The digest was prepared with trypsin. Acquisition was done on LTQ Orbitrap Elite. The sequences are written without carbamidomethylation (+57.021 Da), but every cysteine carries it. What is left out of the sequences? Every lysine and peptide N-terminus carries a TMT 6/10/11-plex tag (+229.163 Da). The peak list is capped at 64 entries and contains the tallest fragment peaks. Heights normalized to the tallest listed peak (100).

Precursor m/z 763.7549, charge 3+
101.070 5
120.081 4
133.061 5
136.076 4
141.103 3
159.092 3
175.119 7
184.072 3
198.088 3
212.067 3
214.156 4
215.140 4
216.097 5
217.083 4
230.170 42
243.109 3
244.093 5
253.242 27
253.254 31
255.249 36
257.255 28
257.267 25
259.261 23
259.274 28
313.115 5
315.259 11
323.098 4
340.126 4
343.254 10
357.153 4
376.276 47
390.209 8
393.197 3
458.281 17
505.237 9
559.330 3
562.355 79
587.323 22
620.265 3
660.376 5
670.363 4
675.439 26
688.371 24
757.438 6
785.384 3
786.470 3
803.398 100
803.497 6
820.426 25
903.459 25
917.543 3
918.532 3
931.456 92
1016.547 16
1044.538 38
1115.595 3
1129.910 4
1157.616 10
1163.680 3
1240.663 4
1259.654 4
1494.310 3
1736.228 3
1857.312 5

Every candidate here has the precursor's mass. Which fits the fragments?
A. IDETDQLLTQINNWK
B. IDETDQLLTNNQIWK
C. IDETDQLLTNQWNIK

Answer: B (IDETDQLLTNNQIWK). Ion matches (b and y): 10 for A, 13 for B and 10 for C.

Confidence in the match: 0.99
Labelled peaks: 101.07 imm Q; 159.09 imm W; 198.09 int TN-H2O; 215.14 int LT; 216.10 int TN; 217.08 int TD; 230.17 whole tag; 243.11 int NQ; 244.09 int DQ; 315.26 a1; 343.25 b1; 357.15 int NNQ; 376.28 y1; 458.28 b2; 559.33 a3; 562.36 y2; 587.32 b3; 660.38 a4; 670.36 b4-H2O; 675.44 y3; 688.37 b4; 785.38 b5-H2O; 786.47 y4-NH3; 803.40 b5; 803.50 y4; 903.46 a6; 917.54 y5; 931.46 b6; 1016.55 a7; 1044.54 b7; 1115.60 y7-NH3; 1157.62 b8; 1240.66 b9-H2O